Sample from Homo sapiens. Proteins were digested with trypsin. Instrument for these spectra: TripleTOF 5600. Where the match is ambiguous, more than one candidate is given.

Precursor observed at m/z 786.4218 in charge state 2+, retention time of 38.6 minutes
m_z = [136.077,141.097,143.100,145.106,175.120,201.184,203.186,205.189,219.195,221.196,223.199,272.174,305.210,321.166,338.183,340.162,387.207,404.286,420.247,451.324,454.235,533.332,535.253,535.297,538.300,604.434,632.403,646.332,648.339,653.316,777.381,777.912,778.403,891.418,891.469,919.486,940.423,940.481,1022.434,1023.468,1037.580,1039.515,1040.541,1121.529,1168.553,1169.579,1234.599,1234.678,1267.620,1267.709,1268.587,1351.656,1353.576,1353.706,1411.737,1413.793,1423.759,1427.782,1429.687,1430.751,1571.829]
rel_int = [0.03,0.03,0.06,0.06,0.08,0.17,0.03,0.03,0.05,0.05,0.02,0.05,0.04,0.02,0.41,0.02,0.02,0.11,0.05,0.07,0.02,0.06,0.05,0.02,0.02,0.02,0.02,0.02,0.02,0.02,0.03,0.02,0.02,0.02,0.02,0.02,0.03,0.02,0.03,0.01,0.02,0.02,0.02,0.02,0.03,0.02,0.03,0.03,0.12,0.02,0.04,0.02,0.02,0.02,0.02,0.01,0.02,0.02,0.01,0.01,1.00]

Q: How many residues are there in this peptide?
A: Length: 11 residues.

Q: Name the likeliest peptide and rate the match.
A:
  (+304.21)-VEVGTEVTDYR, good, 90%

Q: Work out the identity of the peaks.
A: [(136.08, "imm. Y"), (175.12, "y1"), (338.18, "y2"), (404.29, "b1"), (533.33, "b2"), (632.40, "b3"), (653.32, "y5"), (777.91, "parent-NH3²⁺"), (919.49, "b6"), (940.42, "y8"), (1039.52, "y9"), (1168.55, "y10"), (1234.68, "b9"), (1571.83, "parent")]

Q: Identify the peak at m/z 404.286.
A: That's b1 at m/z 404.286, in other words the first residue (V), charge 1+.

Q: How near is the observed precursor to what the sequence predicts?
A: Theoretical m/z 786.4146; mass error +9.2 ppm.

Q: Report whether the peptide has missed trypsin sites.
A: Missed cleavages: none.